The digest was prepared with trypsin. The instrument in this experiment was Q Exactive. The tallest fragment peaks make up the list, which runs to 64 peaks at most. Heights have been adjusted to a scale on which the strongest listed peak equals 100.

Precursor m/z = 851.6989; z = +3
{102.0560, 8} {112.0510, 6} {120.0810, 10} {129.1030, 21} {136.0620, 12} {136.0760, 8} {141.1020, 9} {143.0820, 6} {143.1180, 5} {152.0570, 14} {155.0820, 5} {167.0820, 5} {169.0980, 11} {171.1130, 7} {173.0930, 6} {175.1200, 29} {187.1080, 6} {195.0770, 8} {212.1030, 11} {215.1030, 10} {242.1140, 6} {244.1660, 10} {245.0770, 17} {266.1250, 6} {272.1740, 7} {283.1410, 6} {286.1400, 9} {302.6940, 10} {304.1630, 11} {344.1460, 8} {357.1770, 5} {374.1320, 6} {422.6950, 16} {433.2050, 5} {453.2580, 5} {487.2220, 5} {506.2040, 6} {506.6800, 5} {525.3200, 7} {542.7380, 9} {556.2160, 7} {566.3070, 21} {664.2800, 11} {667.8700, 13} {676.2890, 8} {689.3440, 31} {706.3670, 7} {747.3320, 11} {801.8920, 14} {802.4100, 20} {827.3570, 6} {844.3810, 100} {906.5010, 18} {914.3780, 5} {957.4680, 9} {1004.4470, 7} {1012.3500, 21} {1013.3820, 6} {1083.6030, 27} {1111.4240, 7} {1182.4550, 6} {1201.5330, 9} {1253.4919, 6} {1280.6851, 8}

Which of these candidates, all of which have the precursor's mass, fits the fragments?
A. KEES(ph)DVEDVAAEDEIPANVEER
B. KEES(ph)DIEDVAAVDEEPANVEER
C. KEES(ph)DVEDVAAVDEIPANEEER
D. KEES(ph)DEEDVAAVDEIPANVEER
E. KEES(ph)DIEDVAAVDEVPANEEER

KEES(ph)DVEDVAAVDEIPANEEER, candidate C. The matched b and y ions number 9 for A, 3 for B, 15 for C, 3 for D and 7 for E.

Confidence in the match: 0.99
Fragment annotation: 102.0560 (imm(E)), 175.1200 (y1), 283.1410 (internal PAN), 286.1400 (internal DVA), 304.1630 (y2), 344.1460 (internal DVE), 357.1770 (internal DVAA), 422.6950 (y7 2+), 433.2050 (y3), 506.6800 (b8 2+), 542.7380 (b10-H3PO4 2+), 556.2160 (b9 2+), 676.2890 (y5), 747.3320 (y6), 827.3570 (y7-NH3), 844.3810 (y7), 914.3780 (b8-H3PO4), 957.4680 (y8), 1012.3500 (b8), 1111.4240 (b9), 1182.4550 (b10), 1201.5330 (y10), 1253.4919 (b11)